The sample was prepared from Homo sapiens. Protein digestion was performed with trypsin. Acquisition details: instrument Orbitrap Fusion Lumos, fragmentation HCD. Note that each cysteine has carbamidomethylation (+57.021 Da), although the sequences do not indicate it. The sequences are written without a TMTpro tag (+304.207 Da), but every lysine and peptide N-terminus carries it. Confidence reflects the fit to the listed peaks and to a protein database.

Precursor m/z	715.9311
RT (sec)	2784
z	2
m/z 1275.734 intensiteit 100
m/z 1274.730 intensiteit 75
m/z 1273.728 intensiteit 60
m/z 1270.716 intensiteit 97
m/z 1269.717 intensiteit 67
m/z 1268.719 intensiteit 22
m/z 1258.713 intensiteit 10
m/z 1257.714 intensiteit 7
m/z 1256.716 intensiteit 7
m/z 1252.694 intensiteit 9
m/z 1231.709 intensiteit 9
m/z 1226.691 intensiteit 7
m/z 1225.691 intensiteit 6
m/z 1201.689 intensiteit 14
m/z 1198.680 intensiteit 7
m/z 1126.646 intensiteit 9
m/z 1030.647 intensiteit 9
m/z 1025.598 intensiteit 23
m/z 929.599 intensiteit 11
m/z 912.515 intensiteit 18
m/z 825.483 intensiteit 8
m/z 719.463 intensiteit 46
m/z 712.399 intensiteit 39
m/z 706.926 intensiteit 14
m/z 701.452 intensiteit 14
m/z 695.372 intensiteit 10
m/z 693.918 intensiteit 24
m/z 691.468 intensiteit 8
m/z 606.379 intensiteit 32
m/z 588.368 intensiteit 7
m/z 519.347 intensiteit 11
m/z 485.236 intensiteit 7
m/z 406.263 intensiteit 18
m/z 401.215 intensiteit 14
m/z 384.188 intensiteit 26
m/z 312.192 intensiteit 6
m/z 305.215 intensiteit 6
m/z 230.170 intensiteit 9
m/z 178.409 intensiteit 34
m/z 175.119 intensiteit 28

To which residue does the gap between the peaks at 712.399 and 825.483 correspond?
Measured gap 113.084 versus residue mass 113.084: a match to leucine or isoleucine (L/I).

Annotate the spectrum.
- 175.119: y1
- 401.215: y3
- 712.399: y6
- 825.483: y7
- 912.515: y8
- 1025.598: y9
- 406.263: b1
- 519.347: b2
- 606.379: b3
- 719.463: b4
- 929.599: b6
- 1030.647: b7
- 384.188: y3-NH3
- 485.236: y4-NH3
- 695.372: y6-NH3
- 588.368: b3-H2O
- 701.452: b4-H2O
- 691.468: a4
- 706.926: precursor-H2O(2+)
- 312.192: internal-PIT
- 305.215: tag ion

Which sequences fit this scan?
{"TLSIPITPER": "very strong"}